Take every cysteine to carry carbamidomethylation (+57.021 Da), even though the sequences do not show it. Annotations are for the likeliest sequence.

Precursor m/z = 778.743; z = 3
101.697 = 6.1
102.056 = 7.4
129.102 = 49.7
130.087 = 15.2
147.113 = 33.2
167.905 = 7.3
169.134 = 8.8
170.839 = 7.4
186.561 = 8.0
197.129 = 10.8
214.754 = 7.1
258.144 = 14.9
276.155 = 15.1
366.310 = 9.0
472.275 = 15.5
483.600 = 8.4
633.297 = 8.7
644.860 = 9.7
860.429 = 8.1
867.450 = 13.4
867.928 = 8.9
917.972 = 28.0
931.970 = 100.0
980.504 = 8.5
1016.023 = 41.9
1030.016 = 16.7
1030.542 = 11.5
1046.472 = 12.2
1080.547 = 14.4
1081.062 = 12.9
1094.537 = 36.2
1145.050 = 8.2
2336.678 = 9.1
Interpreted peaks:
y1 +K	147.113
y2 +E	276.155
y4 +PV	472.275
y11(2+)	644.860
b5	633.297
b7 +LN	860.429
b9 +AD	1046.472
b15(2+)	867.450
b16(2+) +E	931.970
b17(2+) +P	980.504
b18(2+) +V	1030.016
b19(2+) +E	1094.537
y1-H2O	129.102
y1-NH3	130.087
y2-H2O	258.144
PV-CO internal	169.134
PV internal	197.129
Imm-E	102.056
Peptide: ARFEELNADLFRGTLEPVEK (high)
Modifications: none | Elemental formula: C104H164N28O33 | Calculated monoisotopic mass: 2333.2016 Da | Share of listed intensity explained: 67% | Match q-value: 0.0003 | Organism: Homo sapiens | Residues whose order the peaks leave open: A1-E5, L6-N7, A8-D9, L10-L15

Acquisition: The biological source of the sample is Homo sapiens. The enzyme used for digestion was trypsin. The spectra were recorded on Q Exactive HF.